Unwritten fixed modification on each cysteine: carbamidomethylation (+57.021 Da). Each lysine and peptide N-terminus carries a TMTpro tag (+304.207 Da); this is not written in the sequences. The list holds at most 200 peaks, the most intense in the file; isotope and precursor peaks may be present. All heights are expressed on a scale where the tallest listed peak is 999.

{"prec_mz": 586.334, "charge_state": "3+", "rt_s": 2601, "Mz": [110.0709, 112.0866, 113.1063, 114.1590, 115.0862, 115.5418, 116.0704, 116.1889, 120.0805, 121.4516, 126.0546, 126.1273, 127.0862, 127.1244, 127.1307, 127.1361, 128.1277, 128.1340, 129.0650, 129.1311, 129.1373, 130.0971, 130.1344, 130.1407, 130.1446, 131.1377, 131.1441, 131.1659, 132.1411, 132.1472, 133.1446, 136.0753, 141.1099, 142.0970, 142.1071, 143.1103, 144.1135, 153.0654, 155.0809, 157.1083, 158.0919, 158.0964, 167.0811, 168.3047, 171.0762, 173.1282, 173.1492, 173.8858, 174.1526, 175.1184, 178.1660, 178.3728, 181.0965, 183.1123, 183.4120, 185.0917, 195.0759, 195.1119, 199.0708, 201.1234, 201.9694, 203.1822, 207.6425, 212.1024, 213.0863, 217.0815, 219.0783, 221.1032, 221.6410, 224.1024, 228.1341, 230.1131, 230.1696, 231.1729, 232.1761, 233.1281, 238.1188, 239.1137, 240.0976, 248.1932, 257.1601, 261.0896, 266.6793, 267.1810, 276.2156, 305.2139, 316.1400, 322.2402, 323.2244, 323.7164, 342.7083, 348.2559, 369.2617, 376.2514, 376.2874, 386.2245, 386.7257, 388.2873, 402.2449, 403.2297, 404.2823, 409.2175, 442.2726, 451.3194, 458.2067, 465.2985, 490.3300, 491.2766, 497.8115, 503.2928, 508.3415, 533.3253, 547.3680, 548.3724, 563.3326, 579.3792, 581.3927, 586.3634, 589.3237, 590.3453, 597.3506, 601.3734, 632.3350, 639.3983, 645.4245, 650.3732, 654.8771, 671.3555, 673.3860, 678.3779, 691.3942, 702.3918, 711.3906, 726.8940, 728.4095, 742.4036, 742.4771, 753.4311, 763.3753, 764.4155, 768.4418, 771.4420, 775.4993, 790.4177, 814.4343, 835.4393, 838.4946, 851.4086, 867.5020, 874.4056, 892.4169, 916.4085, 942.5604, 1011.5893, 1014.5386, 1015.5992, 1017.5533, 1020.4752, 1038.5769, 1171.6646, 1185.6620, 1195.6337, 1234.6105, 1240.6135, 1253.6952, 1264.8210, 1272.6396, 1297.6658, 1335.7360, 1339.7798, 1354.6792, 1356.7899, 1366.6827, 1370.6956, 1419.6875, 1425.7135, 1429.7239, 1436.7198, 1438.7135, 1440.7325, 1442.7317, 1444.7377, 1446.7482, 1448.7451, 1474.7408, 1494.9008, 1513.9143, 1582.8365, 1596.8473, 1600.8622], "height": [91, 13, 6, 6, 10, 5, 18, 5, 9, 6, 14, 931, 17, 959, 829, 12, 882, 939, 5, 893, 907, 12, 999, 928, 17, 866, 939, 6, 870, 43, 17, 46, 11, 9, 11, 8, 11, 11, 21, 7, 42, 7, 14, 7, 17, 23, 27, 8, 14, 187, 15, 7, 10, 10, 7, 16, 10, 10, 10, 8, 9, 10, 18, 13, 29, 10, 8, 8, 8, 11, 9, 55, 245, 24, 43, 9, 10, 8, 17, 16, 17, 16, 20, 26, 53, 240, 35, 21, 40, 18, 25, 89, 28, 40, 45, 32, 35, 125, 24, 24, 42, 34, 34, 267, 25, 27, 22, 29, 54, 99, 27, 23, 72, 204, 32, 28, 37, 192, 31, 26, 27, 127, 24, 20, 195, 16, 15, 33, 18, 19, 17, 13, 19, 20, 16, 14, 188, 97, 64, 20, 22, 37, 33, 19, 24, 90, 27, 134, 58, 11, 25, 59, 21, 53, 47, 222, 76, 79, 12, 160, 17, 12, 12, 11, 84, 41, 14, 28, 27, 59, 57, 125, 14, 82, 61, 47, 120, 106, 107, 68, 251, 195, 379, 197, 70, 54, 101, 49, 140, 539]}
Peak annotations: R-NH3 immonium (112.0866); reporter (126.1273); reporter (127.1244); reporter (127.1307); reporter (127.1361); reporter (128.1277); reporter (128.1340); reporter (129.1311); reporter (129.1373); reporter (130.1344); reporter (130.1407); reporter (130.1446); reporter (131.1377); reporter (131.1441); reporter (132.1411); reporter (132.1472); reporter (133.1446); y1-H2O (157.1083); y1-NH3 (158.0919); y1 (175.1184); y2-NH3 (257.1601); cleaved tag (305.2139); b1 2+ (369.2617); y3 (402.2449); b3 2+ (497.8115); y4 (503.2928); b4 2+ (563.3326); y5 (632.3350); b6 2+ (678.3779); b7 2+ (742.4036); y6 (763.3753); y7-H2O (874.4056); y7 (892.4169); y8 (1020.4752)
Sequences that fit:
1. KQEMETQVR (90%)
Calculated mass: 1755.9798 Da; Bond coverage: 8 of 8; Order not fixed by the main ion series: none

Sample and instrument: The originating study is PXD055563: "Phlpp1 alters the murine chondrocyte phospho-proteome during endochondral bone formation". This sample is of Mus musculus origin. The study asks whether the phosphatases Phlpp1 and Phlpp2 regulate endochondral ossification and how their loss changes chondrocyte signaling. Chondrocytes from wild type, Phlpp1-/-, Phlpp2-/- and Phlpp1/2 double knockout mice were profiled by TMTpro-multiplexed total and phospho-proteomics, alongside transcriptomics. Experimental condition: material: chondrocytes; extract: total protein (unenriched); fraction: 04. The protein sample was treated with trypsin for digestion. The peptides were measured on Orbitrap Fusion Lumos.